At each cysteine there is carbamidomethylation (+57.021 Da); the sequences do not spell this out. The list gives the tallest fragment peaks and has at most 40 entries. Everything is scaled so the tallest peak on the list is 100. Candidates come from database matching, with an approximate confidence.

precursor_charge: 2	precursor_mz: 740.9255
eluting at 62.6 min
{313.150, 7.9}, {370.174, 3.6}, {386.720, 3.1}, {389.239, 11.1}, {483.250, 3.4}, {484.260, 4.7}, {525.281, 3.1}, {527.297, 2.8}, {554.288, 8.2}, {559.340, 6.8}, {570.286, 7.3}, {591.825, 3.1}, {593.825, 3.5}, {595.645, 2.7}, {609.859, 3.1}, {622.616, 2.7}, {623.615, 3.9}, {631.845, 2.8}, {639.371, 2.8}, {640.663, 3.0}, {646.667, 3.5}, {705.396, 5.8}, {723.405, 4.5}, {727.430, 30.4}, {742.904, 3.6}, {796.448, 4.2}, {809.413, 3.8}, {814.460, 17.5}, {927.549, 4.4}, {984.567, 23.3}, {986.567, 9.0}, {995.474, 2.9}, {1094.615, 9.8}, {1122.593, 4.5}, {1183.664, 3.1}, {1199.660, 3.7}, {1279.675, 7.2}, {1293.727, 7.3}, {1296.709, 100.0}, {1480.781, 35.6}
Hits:
1) ALPSQGLSPAAVLEK (confidence 0.90)
PTMs: none
Calculated monoisotopic mass: 1479.8297 Da
Precursor mass error: +4.6 ppm
Explained intensity: 68%
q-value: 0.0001
From protein: sphinganine-1-phosphate aldolase (SGPL1, A0A3Q1LM94)
Position in protein: 145-159
Taxon: Bos taurus
Matched peaks: int(PSQ) at 313.150, y3 at 389.239, int(PSQGL) at 483.250, b6 at 554.288, y5 at 559.340, int(PSQGLS) at 570.286, y12-NH3²⁺ at 591.825, y14²⁺ at 705.396, y7 at 727.430, y8-H2O at 796.448, y8 at 814.460, y9 at 927.549, y10 at 984.567, y11-H2O at 1094.615, y12 at 1199.660, y13-NH3 at 1279.675, y13 at 1296.709

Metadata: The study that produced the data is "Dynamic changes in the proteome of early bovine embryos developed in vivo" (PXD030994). Species: Bos taurus. The digesting enzyme was trypsin. Mass spectrometer used: timsTOF Pro.